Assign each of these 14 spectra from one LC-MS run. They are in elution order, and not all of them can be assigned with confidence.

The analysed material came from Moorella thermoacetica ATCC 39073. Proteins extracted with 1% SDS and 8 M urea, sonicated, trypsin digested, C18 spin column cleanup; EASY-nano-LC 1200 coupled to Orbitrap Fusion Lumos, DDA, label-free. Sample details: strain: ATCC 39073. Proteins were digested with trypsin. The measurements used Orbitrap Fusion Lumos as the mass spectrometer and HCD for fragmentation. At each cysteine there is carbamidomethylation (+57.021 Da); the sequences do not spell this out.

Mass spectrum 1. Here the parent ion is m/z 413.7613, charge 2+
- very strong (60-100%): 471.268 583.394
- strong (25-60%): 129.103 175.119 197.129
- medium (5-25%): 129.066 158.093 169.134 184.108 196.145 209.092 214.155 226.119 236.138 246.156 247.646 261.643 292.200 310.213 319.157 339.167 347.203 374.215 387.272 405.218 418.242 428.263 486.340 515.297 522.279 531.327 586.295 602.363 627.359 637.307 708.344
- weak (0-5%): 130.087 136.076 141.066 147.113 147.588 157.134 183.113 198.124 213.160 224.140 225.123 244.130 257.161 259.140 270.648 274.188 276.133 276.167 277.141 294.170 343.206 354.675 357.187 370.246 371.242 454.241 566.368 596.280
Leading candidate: DKPVIVR (confidence 0.85)
Theoretical neutral mass: 825.5072 Da | Mass error: +1.0 ppm
Fragment assignments: 175.119 is y1 | 274.188 is y2 | 387.272 is y3 | 486.340 is y4 | 583.394 is y5 | 292.200 is y5²⁺ | 244.130 is b2 | 158.093 is y1-NH3 | 257.161 is y2-NH3 | 370.246 is y3-NH3 | 566.368 is y5-NH3 | 226.119 is b2-H2O | 310.213 is internal-PVI
Probable second peptide in the scan: HRVEDALAATR [z=3] - 276.167 is y2 | 294.170 is b2 | 347.203 is y3 | 418.242 is y4 | 522.279 is b4 | 531.327 is y5 | 602.363 is y6 | 637.307 is b5 | 708.344 is b6

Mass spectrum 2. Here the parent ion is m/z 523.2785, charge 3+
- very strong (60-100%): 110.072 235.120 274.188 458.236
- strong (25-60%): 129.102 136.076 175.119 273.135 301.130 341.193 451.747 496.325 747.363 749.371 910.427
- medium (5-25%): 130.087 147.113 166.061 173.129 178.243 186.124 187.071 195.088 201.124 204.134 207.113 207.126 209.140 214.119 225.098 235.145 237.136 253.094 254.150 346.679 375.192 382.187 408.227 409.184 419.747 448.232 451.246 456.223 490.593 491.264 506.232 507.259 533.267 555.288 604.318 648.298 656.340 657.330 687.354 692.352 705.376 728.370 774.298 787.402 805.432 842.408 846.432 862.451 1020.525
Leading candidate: no peptide assigned

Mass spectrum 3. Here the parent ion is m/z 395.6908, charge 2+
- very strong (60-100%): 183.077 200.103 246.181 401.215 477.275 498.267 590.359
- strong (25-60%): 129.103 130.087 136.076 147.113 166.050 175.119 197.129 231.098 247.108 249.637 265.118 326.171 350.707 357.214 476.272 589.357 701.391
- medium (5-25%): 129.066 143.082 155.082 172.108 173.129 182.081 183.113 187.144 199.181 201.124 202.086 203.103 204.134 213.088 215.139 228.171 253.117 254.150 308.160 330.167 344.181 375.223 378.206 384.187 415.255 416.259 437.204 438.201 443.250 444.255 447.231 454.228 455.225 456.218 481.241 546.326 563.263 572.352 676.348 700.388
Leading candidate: not identified

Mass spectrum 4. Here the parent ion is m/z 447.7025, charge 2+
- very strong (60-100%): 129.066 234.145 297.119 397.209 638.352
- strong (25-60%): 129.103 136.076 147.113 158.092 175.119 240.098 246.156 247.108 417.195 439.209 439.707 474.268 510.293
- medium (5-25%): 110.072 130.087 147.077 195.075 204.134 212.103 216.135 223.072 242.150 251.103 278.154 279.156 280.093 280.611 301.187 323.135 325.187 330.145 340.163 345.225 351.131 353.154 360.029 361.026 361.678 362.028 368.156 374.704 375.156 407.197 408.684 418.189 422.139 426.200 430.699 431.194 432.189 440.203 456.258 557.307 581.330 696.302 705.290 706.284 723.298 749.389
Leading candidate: unknown

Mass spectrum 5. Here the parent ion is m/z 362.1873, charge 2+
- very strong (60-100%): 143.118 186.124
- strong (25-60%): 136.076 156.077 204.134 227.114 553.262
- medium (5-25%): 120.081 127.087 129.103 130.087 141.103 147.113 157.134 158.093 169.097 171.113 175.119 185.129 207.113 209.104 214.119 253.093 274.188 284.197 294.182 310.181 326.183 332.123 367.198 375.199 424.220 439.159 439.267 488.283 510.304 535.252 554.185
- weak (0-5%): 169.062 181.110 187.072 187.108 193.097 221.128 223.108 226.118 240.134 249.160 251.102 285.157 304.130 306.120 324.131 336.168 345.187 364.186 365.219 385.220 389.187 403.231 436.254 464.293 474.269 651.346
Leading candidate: GIEGYGK (confidence 0.85)
Theoretical neutral mass: 722.3599 Da | Mass error: +0.2 ppm | Source protein: Uncharacterized protein (Moth_0526, Q2RL33) | Taxon: Moorella thermoacetica
Fragment assignments: 147.113 is y1 | 204.134 is y2 | 367.198 is y3 | 424.220 is y4 | 553.262 is y5 | 171.113 is b2 | 129.103 is y1-H2O | 130.087 is y1-NH3 | 186.124 is y2-H2O | 187.108 is y2-NH3 | 535.252 is y5-H2O | 143.118 is a2 | 136.076 is imm(Y)

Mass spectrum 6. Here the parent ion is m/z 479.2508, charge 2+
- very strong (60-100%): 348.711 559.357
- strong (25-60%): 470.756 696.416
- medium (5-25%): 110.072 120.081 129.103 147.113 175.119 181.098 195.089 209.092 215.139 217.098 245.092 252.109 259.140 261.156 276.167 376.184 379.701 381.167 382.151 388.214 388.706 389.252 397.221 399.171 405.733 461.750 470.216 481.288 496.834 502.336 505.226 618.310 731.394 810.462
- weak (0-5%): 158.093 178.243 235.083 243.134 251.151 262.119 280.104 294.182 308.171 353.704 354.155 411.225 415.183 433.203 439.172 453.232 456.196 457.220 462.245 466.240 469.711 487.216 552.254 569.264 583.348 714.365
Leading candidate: EPILEDNK (confidence 0.90)
Theoretical neutral mass: 956.4815 Da | Mass error: +5.8 ppm
Fragment assignments: 147.113 is y1 | 261.156 is y2 | 376.184 is y3 | 505.226 is y4 | 618.310 is y5 | 731.394 is y6 | 129.103 is y1-H2O | 487.216 is y4-H2O | 714.365 is y6-NH3 | 209.092 is b2-H2O
Probable second peptide in the scan: FNHGILTR [z=2] - 175.119 is y1 | 262.119 is b2 | 276.167 is y2 | 389.252 is y3 | 456.196 is b4 | 502.336 is y4 | 559.357 is y5 | 696.416 is y6 | 810.462 is y7

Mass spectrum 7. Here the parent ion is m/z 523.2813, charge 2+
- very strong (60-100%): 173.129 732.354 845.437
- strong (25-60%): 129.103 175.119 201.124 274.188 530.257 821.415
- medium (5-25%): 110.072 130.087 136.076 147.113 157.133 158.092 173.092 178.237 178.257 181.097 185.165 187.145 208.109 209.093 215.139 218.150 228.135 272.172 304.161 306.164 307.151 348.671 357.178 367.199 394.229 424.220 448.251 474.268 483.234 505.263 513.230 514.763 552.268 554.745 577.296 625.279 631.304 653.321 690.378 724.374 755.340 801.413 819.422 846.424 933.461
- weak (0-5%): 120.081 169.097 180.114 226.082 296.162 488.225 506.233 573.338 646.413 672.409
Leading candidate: TVITTPEER (confidence 0.95)
Theoretical neutral mass: 1044.5451 Da | Mass error: +2.8 ppm | Source protein: PIN domain-containing protein (Moth_0184, Q2RM20) | Taxon: Moorella thermoacetica
Fragment assignments: 175.119 is y1 | 304.161 is y2 | 530.257 is y4 | 631.304 is y5 | 732.354 is y6 | 845.437 is y7 | 201.124 is b2 | 158.092 is y1-NH3 | 513.230 is y4-NH3 | 307.151 is y5-H2O²⁺ | 173.129 is a2 | 514.763 is precursor-NH3²⁺ | 187.145 is internal-IT-CO | 215.139 is internal-IT
Probable second peptide in the scan: INEIEATTR [z=2] - 228.135 is b2 | 357.178 is b3 | 448.251 is y4 | 577.296 is y5 | 690.378 is y6 | 819.422 is y7 | 933.461 is y8

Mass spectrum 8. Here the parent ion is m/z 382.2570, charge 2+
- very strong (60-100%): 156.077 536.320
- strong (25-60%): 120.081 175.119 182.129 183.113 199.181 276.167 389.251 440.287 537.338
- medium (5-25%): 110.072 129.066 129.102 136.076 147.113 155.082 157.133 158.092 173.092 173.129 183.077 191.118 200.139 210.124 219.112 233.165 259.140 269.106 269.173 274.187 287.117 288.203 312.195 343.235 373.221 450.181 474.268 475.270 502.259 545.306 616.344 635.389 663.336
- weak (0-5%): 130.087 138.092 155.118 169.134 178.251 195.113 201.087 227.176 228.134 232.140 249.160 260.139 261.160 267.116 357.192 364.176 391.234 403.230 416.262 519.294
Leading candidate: LLPPPVK (confidence 0.60)
Fragment assignments: 147.113 is y1 | 343.235 is y3 | 440.287 is y4 | 537.338 is y5 | 269.173 is y5²⁺ | 227.176 is b2 | 129.102 is y1-H2O | 130.087 is y1-NH3 | 199.181 is a2

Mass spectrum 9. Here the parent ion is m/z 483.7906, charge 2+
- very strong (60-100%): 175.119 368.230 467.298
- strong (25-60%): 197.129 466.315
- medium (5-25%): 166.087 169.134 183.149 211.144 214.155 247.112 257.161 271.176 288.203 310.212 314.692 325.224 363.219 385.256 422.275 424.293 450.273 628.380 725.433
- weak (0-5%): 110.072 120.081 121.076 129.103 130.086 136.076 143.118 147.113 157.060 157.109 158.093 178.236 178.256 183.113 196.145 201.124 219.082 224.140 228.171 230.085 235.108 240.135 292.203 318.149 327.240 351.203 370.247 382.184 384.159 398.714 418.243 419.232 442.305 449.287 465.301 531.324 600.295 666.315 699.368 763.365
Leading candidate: QLPPIATAR (confidence 0.85)
Theoretical neutral mass: 965.5658 Da | Mass error: +0.9 ppm | Source protein: DNA topoisomerase I (Moth_0675, Q2RKN9) | Taxon: Moorella thermoacetica
Fragment assignments: 175.119 is y1 | 418.243 is y4 | 531.324 is y5 | 628.380 is y6 | 314.692 is y6²⁺ | 725.433 is y7 | 363.219 is y7²⁺ | 157.109 is y1-H2O | 158.093 is y1-NH3 | 257.161 is y5-H2O²⁺ | 224.140 is b2-H2O | 419.232 is b4-NH3 | 214.155 is a2

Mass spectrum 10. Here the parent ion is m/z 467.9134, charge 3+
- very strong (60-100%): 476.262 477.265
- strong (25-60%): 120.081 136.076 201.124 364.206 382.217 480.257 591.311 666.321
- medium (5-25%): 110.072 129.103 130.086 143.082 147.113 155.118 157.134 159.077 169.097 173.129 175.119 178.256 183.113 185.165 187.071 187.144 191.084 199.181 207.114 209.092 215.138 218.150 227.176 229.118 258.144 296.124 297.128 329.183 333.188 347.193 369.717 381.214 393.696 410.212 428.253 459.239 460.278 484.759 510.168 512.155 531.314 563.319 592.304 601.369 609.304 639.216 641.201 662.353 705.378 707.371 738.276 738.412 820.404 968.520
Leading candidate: no peptide assigned
Some peaks fit a peptide that may have been co-isolated: KDLAYFGEFGTR [z=3] - 175.119 is y1 | 333.188 is y3 | 428.253 is b4 | 480.257 is y4 | 591.311 is b5 | 609.304 is y5 | 666.321 is y6

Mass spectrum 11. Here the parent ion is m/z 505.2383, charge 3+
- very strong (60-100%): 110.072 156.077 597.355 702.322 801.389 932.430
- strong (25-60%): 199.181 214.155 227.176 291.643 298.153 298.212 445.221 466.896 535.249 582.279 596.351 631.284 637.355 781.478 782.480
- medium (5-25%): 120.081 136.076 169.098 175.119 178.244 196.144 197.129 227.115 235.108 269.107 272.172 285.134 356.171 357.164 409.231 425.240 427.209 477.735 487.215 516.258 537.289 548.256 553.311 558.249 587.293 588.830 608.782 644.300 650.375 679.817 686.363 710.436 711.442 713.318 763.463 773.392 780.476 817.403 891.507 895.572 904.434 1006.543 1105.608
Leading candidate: unknown
Some peaks fit a peptide that may have been co-isolated: QLPAVDQLLQHPR [z=3] - 175.119 is y1 | 272.172 is y2 | 409.231 is y3 | 537.289 is y4 | 650.375 is y5 | 763.463 is y6 | 1006.543 is y8 | 1105.608 is y9

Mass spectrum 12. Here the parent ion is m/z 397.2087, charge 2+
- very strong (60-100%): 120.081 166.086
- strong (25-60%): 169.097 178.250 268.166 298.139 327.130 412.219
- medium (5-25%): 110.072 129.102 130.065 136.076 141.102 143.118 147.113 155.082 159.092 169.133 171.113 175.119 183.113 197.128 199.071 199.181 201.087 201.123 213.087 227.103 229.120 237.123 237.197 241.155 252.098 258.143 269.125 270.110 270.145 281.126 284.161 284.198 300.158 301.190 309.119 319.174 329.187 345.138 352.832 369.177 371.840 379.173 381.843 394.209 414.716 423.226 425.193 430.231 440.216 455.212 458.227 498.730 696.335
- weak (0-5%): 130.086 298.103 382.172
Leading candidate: no reliable match

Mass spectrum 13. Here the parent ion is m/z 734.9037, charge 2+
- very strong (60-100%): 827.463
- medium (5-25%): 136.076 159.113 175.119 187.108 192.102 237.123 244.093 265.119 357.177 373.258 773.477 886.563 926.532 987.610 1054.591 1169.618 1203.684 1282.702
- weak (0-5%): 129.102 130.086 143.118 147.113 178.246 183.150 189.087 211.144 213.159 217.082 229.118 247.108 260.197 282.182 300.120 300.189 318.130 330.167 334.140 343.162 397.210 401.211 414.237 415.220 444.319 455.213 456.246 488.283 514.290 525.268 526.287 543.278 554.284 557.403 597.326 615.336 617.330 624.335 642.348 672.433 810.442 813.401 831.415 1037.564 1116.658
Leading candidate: YTSETITDLAILK selected as M+1 (confidence 0.90)
Theoretical neutral mass: 1466.7868 Da
Fragment assignments: 147.113 is y1 | 260.197 is y2 | 444.319 is y4 | 557.403 is y5 | 672.433 is y6 | 773.477 is y7 | 886.563 is y8 | 987.610 is y9 | 1116.658 is y10 | 1203.684 is y11 | 265.119 is b2 | 129.102 is y1-H2O | 130.086 is y1-NH3 | 247.108 is b2-H2O | 334.140 is b3-H2O | 237.123 is a2 | 300.120 is internal-TSE-H2O | 318.130 is internal-TSE | 330.167 is internal-ITD | 136.076 is imm(Y)

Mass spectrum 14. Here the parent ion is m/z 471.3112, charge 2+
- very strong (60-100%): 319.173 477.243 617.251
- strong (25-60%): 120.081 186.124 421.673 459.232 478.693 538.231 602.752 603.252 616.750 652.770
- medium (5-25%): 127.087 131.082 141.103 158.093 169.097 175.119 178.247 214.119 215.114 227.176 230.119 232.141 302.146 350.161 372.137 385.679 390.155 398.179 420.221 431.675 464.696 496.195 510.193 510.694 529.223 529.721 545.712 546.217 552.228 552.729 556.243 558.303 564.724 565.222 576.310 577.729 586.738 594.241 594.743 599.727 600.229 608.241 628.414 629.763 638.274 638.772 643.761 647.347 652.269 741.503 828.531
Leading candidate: ISILNIIR (confidence 0.75)
Fragment assignments: 175.119 is y1 | 628.414 is y5 | 741.503 is y6 | 828.531 is y7 | 158.093 is y1-NH3